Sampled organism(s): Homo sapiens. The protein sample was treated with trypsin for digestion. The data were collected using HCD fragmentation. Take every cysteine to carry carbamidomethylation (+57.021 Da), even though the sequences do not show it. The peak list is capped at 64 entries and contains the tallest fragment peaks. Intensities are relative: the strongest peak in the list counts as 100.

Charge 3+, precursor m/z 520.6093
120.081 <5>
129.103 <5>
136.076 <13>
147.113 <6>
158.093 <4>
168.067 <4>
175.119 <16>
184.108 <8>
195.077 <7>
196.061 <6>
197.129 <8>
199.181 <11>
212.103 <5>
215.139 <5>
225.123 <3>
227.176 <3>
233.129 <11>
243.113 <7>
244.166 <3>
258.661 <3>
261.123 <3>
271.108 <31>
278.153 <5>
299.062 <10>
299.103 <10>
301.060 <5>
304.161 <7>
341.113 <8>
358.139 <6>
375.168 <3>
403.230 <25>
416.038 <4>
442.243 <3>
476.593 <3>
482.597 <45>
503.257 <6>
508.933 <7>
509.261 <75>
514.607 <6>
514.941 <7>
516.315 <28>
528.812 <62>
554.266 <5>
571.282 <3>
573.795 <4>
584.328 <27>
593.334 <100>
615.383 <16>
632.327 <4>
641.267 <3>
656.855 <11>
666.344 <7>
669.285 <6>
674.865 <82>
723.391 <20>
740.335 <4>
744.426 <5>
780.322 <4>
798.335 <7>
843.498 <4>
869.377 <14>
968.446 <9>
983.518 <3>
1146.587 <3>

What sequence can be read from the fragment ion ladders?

Precursor at m/z 520.6093 and 3+, hence neutral mass 1558.806 Da.

y ladder from the C-terminus, baseline water + proton = 19.018:
y1 175.119: +156.101 = R
y2 304.161: +129.042 = E
y3 403.230: +99.069 = V
y4 516.315: +113.085 = L/I
y5 615.383: +99.068 = V
y6 744.426: +129.043 = E
y7 843.498: +99.072 = V
Spacing between the final y ion and MH+: 716.32 = a gap, left open

The b ladder begins at 1.007 (a proton) and is read from the N-terminus:
b2 212.103: +211.096 = possibly N + P
b3 375.168: +163.065 = Y

Between the cleavages of b 375.168 and y 843.498, by the precursor mass: 342.15 = a gap, left open

So far the sequence reads [211.096 Da]Y[342.15 Da]VEVLVER, with masses in place of the unread parts. I and L are not distinguished.

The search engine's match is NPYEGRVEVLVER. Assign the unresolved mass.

211.096 = NP (calculated 211.096)
342.15 = EGR (calculated 342.165)
Calculated mass 1558.810 Da; observed 1558.806 Da.

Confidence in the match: very high
Assignments: 136.076 (imm Y), 158.093 (y1-NH3), 175.119 (y1), 184.108 (a2), 195.077 (b2-NH3), 212.103 (b2), 233.129 (int. PY-CO), 258.661 (y4++), 261.123 (int. PY), 304.161 (y2), 358.139 (b3-NH3), 375.168 (b3), 403.230 (y3), 442.243 (int. EGRV), 482.597 (y12+++), 514.607 (precursor-H2O+++), 514.941 (precursor-NH3+++), 516.315 (y4), 528.812 (y9++), 584.328 (y10-H2O++), 593.334 (y10++), 615.383 (y5), 674.865 (y11++), 723.391 (y12++), 744.426 (y6), 843.498 (y7)